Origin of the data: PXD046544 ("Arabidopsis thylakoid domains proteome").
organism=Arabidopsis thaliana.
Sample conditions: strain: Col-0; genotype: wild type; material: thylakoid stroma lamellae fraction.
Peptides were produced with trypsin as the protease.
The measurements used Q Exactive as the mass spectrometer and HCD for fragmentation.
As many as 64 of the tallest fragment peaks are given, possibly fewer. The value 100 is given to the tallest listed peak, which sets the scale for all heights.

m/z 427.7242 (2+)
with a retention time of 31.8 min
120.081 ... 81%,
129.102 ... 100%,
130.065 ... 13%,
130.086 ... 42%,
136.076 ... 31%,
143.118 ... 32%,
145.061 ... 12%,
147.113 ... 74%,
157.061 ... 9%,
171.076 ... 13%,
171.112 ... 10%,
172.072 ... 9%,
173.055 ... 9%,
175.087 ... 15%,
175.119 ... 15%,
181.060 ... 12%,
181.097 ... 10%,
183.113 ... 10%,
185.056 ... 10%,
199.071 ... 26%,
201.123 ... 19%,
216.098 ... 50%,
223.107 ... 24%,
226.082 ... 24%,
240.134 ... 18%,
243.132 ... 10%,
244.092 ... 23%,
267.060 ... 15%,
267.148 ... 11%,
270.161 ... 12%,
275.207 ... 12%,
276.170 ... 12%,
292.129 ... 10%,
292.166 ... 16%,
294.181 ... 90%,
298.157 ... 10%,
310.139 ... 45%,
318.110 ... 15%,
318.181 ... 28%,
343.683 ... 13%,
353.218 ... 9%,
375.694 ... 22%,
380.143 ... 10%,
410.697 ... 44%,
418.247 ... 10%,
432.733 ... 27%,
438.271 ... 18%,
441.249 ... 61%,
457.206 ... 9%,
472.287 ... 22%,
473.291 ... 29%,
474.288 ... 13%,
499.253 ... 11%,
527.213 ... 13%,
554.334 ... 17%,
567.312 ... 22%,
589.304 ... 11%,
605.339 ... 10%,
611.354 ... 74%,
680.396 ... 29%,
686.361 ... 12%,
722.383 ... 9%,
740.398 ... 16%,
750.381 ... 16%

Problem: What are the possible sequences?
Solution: {"NEGLFFK": "firm"}

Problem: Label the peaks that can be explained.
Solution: y1-H2O (129.102), y2 (294.181), immonium F (120.081), y5 (611.354), y1 (147.113), y3 (441.249), a2 (216.098), y1-NH3 (130.086), internal GLF (318.181), b2-H2O (226.082), b2 (244.092), y4 (554.334), y6 (740.398), y2-H2O (276.170), y6-H2O (722.383)